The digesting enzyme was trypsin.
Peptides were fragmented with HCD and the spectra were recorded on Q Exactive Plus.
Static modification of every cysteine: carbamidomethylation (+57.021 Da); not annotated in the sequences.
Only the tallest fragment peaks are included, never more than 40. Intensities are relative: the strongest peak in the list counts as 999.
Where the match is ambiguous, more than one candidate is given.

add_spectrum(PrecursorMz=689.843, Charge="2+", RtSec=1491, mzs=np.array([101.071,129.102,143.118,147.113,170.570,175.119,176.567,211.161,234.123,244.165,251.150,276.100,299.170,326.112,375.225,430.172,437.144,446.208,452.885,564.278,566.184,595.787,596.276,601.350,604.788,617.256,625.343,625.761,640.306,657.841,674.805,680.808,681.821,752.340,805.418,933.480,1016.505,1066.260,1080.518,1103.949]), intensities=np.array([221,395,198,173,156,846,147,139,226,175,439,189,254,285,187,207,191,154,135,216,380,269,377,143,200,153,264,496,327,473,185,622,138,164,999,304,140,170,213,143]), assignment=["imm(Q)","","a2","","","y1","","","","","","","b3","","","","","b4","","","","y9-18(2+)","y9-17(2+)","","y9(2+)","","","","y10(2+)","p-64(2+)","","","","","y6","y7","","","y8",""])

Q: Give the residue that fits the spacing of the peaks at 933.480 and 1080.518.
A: Spacing 147.038 -> methionine (M) with oxidation, residue mass 147.035.

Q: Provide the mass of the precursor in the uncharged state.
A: 1377.671 Da, the result of (m/z minus 1.00728) times 2.

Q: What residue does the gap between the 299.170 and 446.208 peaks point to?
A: Gap 147.038: methionine (M) with oxidation, residue mass 147.035.

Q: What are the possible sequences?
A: {"VAQM[+15.9949]QPEFEKR": "secure"}